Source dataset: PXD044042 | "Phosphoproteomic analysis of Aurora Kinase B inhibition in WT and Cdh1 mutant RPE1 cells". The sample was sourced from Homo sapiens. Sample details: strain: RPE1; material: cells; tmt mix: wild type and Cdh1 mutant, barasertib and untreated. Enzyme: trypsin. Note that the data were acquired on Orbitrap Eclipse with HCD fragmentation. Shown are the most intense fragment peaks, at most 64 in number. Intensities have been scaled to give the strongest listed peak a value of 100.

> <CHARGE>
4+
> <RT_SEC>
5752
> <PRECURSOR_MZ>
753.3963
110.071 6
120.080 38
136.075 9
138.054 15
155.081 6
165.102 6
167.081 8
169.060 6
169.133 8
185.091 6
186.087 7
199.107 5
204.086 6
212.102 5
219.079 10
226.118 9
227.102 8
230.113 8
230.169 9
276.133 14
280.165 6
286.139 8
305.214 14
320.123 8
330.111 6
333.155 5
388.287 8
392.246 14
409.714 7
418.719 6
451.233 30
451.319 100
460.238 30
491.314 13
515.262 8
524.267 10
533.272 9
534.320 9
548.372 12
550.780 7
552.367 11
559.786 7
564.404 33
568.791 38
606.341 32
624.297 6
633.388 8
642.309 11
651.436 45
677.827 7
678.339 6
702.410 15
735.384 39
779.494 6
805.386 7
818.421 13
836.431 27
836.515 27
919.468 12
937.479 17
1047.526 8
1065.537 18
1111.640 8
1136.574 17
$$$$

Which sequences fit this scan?
[+304.2071]-SVDETTQAM[+15.9949]AFDGIIFQGQSLK[+304.2071] - 0.99

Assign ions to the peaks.
ion	m/z
immonium F	120.08
internal QG	186.09
internal TQ-H2O	212.10
internal AM[+15.9949]	219.08
internal TQ	230.11
internal FQ	276.13
internal DGI	286.14
whole tag	305.21
internal FDG	320.12
internal FQG	333.16
b1	392.25
y1	451.32
b2	491.31
y2	564.40
b3	606.34
y3	651.44
b4	735.38
y4	779.49
b5-H2O	818.42
b5	836.43
y5	836.52
b6-H2O	919.47
b6	937.48
b7-H2O	1047.53
b7	1065.54
y7	1111.64
b8	1136.57

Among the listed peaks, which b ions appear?
b1, b2, b3, b4, b5, b6, b7 and b8.